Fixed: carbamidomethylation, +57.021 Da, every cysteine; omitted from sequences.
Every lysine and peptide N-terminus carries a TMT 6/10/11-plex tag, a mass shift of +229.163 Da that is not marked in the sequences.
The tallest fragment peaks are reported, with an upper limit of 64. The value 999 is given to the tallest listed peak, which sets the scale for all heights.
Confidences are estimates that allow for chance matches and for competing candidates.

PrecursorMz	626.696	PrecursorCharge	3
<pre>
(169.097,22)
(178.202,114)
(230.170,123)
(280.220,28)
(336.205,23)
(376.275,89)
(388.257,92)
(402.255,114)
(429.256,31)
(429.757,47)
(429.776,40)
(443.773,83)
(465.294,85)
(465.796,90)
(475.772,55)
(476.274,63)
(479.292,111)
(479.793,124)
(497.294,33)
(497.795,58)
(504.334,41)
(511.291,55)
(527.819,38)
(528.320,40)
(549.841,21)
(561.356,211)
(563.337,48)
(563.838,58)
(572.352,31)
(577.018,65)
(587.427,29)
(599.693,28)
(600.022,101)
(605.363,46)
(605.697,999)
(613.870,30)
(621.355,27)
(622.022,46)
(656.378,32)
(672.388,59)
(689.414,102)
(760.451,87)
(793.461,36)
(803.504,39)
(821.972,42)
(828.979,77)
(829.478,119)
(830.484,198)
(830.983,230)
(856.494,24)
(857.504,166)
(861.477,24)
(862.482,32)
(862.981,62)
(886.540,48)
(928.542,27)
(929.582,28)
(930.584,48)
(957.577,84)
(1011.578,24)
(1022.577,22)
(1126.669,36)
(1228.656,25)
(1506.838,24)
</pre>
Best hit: KSEM(ox)APAQGQK
Reliability: 99%
Modified residues: oxidation on M4
Elemental formula: C72[13C]12H143N18[15N]3O24S
Theoretical neutral mass: 1877.0649 Da
Intensity explained: 30%
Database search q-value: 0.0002
Source protein: Ribosome-binding protein 1 (Rrbp1, Q99PL5)
Residues: 802-812
Measured neutral mass: 1877.066 Da
Residues whose order the peaks leave open: S2-E3
Labelled peaks: 230.170 is whole tag; 376.275 is y1; 402.255 is b3^2+; 429.256 is y6^2+; 475.772 is b4^2+; 476.274 is b4^2+ M+1; 504.334 is y2; 511.291 is b5^2+; 561.356 is y3; 587.427 is b1; 605.363 is precursor-64^3+; 672.388 is y4-17; 689.414 is y4; 760.451 is y5; 803.504 is b3; 857.504 is y6; 886.540 is b4-64; 928.542 is y7; 957.577 is b5-64; 1011.578 is y8-64

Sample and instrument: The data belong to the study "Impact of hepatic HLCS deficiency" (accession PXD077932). The sample was obtained from Mus musculus. The sample: run type: fraction series; material: liver; genotype: Hlcs floxed; time: 24 h fasted; tmt mix: eGFP-injected control and iCre-injected Hlcs liver knockout; fraction: 5. The sample was digested using trypsin. The instrument was Orbitrap Fusion Lumos, and the fragmentation method was HCD.